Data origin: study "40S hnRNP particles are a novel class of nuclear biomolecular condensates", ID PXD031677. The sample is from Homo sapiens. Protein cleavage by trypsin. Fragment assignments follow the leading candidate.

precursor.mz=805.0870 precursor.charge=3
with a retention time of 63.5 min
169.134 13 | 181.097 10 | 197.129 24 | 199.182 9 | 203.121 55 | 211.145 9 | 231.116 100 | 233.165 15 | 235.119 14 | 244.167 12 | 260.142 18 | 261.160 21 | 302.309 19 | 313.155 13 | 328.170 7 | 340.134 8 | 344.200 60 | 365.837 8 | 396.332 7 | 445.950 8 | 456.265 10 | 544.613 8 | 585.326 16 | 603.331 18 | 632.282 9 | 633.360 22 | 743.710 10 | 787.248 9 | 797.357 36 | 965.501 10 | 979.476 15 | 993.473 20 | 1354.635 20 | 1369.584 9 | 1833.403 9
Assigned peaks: 313.155 y2, 797.357 y6, 993.473 y8, 1354.635 y11, 231.116 b2, 344.200 b3, 203.121 a2, 169.134 int PV-CO, 197.129 int PV, 211.145 int LP, 235.119 int PH, 260.142 int MK, 328.170 int PVM, 456.265 int PVMK, 603.331 int PVMKF, 632.282 int PHYSF
Suggested sequence: MVLLPVMKFPTYPVPHYSFF
Match probability: 90%
Elemental formula: C121H173N23O25S2 | Precursor error: -0.9 ppm | Share of listed intensity explained: 66% | Bond coverage: 6 of 19 | Protein: Spermatid perinuclear RNA-binding protein (STRBP, Q96SI9) | Residues: 653-672 | Protein's organism: Homo sapiens | Neutral mass: 2412.239 Da | Residues whose order the peaks leave open: M1-V2, L4-F9, P10-Y12, P13-V14, P15-S18